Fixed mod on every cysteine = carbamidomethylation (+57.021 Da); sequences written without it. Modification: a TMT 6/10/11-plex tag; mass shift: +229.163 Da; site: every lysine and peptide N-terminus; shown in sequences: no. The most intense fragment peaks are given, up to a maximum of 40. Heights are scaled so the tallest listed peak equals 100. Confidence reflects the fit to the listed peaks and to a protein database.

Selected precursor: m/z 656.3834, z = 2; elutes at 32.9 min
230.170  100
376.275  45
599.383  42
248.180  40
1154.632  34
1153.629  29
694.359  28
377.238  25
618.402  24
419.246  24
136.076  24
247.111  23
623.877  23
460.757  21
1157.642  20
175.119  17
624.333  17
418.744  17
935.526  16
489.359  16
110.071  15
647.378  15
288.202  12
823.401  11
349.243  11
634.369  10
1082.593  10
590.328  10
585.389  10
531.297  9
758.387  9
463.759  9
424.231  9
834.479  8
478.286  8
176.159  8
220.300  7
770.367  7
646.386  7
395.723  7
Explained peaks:
- y1, 376.275
- y2, 489.359
- y3, 618.402
- y5, 834.479
- y6, 935.526
- b1, 377.238
- b2, 478.286
- b4, 694.359
- b5, 823.401
- a1, 349.243
- parent-H2O(2+), 647.378
- tag ion, 230.170
Call: FTTDELK (confidence 0.99)
Chemical formula: C54[13C]8H100N10[15N]2O18
Calculated monoisotopic mass: 1310.7488 Da
Share of listed intensity explained: 40%
Bond coverage: 5 of 6
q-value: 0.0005
Protein match: DNA mismatch repair protein MutS (mutS, A0A6P1ZJL9)
Order not shown by the fragments: T3-D4

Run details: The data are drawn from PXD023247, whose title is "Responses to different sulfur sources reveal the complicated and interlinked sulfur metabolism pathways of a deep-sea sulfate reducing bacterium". Species sampled: Oceanidesulfovibrio marinus. Sample conditions: run type: fraction series; strain: CS1; material: cells. The digest was prepared with trypsin. Acquired on Q Exactive Plus with HCD.